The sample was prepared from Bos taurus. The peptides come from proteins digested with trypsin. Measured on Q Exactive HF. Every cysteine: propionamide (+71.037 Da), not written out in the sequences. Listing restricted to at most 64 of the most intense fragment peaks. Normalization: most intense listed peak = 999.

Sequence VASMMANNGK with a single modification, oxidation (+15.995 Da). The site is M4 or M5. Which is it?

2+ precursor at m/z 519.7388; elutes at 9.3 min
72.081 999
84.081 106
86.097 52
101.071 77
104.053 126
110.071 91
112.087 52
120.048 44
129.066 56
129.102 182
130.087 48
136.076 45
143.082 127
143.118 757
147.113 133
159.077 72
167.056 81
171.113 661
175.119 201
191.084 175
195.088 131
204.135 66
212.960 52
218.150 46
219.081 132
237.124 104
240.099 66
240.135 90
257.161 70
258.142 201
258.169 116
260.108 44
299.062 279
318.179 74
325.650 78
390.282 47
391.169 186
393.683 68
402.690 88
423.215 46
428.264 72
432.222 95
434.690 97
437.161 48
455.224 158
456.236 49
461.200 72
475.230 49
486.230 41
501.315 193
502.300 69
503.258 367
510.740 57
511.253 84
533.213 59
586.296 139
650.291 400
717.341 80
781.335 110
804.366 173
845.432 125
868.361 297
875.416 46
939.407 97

The assignment to M5 agrees with y6++ at 325.650 and y6 at 650.291, while the assignment to M4 does not. The residue carrying it is M5: VASMM(ox)ANNGK.

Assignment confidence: high
Ion assignments: V immonium = 72.081, K-NH3 immonium = 84.081, M immonium = 104.053, y1-H2O = 129.102, y1-NH3 = 130.087, a2 = 143.118, y1 = 147.113, int(AS) = 159.077, b2 = 171.113, int(SM-CO) = 191.084, y2 = 204.135, int(SM) = 219.081, b3-H2O = 240.135, b3 = 258.142, y3 = 318.179, y6++ = 325.650, y7++ = 391.169, y8-CH4SO++ = 402.690, y4 = 432.222, y8++ = 434.690, y9-H2O++ = 461.200, y5-NH3 = 486.230, y5 = 503.258, p-H2O++ = 510.740, y6-CH4SO = 586.296, y6 = 650.291, y7 = 781.335, y8-CH4SO = 804.366, y8 = 868.361, y9 = 939.407